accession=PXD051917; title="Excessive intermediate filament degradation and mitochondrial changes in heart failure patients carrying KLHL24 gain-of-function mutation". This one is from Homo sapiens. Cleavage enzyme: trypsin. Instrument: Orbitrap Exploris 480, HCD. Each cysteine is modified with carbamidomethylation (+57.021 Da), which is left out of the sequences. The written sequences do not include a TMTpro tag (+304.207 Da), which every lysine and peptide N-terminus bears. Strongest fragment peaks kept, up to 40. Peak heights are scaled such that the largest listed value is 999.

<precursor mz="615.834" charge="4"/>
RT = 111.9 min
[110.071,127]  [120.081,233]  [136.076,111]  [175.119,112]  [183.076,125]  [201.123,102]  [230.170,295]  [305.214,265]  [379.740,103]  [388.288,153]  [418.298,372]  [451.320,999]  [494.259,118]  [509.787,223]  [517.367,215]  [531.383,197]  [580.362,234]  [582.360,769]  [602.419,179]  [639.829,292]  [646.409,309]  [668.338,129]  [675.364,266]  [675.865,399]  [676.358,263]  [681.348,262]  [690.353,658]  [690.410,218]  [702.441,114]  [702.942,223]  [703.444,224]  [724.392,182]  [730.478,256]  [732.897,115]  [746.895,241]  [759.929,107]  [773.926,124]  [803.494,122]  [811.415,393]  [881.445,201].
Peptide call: TIRPMDMETIEASVMK
ID confidence: 90%
Monoisotopic mass: 2459.3083 Da
Matched intensity: 43%
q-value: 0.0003
Protein match: Pyruvate dehydrogenase E1 component subunit beta, mitochondrial (PDHB, P11177)
Location: 270-285
Species: Homo sapiens
Observed mass: 2459.307 Da
Peak labels:
  305.214 whole tag
  451.320 y1
  509.787 b6++
  582.360 y2
  639.829 b8++
  681.348 b9-H2O++
  690.353 b9++
  746.895 b10++
  811.415 b11++
  881.445 b13-H2O++